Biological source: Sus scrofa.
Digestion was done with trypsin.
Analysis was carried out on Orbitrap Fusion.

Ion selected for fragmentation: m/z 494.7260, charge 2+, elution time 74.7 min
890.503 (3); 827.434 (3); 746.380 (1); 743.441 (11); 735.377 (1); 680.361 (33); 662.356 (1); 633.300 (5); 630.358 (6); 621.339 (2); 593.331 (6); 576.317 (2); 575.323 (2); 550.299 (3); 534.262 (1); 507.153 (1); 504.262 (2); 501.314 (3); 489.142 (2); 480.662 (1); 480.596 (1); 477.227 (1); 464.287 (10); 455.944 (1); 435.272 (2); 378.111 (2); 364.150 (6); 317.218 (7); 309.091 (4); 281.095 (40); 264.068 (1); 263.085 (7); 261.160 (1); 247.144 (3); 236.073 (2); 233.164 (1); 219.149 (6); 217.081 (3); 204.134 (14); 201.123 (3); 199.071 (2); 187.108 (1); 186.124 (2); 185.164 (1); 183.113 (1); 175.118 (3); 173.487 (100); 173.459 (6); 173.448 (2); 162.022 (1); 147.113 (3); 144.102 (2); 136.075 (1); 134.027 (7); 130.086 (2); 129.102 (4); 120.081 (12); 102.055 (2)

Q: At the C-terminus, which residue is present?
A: Lysine (K).

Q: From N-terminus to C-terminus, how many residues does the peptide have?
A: 8 residues.

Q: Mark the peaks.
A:
| m/z | ion |
|---|---|
| 102.055 | E immonium |
| 120.081 | F immonium |
| 129.102 | y1-H2O |
| 130.086 | y1-NH3 |
| 134.027 | a1 |
| 147.113 | y1 |
| 186.124 | y2-H2O |
| 187.108 | y2-NH3 |
| 199.071 | int. SE-H2O |
| 204.134 | y2 |
| 217.081 | int. SE |
| 233.164 | int. FL-CO |
| 261.160 | int. FL |
| 281.095 | a2 |
| 309.091 | b2 |
| 317.218 | y3 |
| 364.150 | int. FSE |
| 378.111 | b3-H2O |
| 464.287 | y4 |
| 507.153 | b4-H2O |
| 575.323 | y5-H2O |
| 593.331 | y5 |
| 662.356 | y6-H2O |
| 680.361 | y6 |
| 827.434 | y7 |

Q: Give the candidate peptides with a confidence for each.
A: C[Carboxymethyl]FSEFLGK 99%
Likely co-fragmented peptide: ARFEELNADLFR (3+), giving y1 175.118, y3 435.272, y4 550.299, y5 621.339, b5 633.300, y6 735.377, b6 746.380